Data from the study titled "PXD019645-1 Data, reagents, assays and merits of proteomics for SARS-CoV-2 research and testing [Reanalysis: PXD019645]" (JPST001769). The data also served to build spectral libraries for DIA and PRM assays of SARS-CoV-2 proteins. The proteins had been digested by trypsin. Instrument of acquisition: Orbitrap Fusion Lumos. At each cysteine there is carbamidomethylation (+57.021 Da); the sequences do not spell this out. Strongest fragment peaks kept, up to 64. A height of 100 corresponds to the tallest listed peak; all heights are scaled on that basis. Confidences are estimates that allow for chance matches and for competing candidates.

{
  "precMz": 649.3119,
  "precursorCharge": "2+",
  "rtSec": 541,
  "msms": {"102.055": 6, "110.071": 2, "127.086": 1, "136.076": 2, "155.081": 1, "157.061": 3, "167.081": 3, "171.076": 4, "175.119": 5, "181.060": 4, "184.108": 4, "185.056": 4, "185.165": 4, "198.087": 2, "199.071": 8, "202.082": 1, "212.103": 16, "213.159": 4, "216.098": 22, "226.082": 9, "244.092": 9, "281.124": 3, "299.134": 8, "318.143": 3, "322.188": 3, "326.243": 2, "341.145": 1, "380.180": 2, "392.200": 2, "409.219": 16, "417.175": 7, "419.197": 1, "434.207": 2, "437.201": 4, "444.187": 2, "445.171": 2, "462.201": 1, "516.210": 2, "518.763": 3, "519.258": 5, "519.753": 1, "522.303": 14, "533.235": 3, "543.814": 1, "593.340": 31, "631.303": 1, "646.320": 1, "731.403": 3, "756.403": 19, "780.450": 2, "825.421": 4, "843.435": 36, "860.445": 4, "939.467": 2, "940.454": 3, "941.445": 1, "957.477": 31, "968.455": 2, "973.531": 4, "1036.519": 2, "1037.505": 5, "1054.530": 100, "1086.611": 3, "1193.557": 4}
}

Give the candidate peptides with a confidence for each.
NEPNSYAISFR
How sure: 99%

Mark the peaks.
- y9, 1054.530
- y7, 843.435
- y8, 957.477
- y5, 593.340
- a2, 216.098
- y6, 756.403
- y3, 409.219
- internal PN, 212.103
- y4, 522.303
- b2-H2O, 226.082
- b2, 244.092
- internal PNS, 299.134
- Imm-E, 102.055
- y9-NH3, 1037.505
- y1, 175.119
- y9-NH3++, 519.258
- y7-H2O, 825.421
- internal PN-CO, 184.108
- internal PNSYA, 533.235
- y8-NH3, 940.454
- y9-H2O++, 518.763
- y2, 322.188
- internal PNS-H2O, 281.124
- Imm-Y, 136.076
- y8-H2O, 939.467
- y9-H2O, 1036.519
- b3, 341.145
- internal PNSY, 462.201
- internal NS, 202.082
- internal PNSYAI, 646.320

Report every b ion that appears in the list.
b2 and b3.

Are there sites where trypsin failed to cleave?
Zero missed sites.